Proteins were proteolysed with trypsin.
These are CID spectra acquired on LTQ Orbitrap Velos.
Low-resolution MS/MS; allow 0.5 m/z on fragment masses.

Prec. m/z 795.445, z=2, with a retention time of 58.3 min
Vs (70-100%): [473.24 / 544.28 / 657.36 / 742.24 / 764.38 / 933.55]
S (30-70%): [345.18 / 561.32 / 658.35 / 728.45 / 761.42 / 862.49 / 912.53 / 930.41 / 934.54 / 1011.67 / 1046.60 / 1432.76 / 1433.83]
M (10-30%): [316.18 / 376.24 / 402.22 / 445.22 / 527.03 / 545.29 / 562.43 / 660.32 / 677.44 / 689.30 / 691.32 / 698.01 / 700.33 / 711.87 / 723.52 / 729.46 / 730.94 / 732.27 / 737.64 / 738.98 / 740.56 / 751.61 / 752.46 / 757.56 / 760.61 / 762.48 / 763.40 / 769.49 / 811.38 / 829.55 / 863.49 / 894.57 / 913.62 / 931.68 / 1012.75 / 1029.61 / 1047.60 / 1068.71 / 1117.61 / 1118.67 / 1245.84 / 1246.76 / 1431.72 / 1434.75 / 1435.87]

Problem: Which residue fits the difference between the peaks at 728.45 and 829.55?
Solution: The match is threonine (T): gap 101.10, residue mass 101.05.

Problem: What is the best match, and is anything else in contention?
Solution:
#1 (tmt)-DGAALATTVPFAAR | 0.99

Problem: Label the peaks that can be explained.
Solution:
| m/z | ion |
|---|---|
| 561.32 | y5+ |
| 660.32 | y6+ +V |
| 761.42 | y7+ +T |
| 862.49 | y8+ +T |
| 933.55 | y9+ +A |
| 1046.60 | y10+ +L |
| 1117.61 | y11+ +A |
| 345.18 | b1+ +(tmt)-D |
| 402.22 | b2+ +G |
| 473.24 | b3+ +A |
| 544.28 | b4+ +A |
| 657.36 | b5+ +L |
| 728.45 | b6+ +A |
| 829.55 | b7+ +T |
| 930.41 | b8+ +T |
| 1029.61 | b9+ +V |
| 811.38 | b7-H2O+ |
| 912.53 | b8-H2O+ |
| 445.22 | a3+ |
| 700.33 | a6+ |
| 545.29 | b4+ isotope |
| 562.43 | y5+ isotope |
| 658.35 | b5+ isotope |
| 729.46 | b6+ isotope |
| 762.48 | y7+ isotope |
| 863.49 | y8+ isotope |
| 913.62 | b8-H2O+ isotope |
| 934.54 | y9+ isotope |
| 1047.60 | y10+ isotope |
| 1118.67 | y11+ isotope |

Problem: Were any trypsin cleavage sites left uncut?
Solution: The peptide contains none.

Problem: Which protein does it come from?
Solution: dihydroorotase (PCAL00307_LOCUS2479, A0A7S4E339), residues 22 to 35.

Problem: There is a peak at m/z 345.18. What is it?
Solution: m/z 345.18, ion b1+, the first residue (D), charge 1+.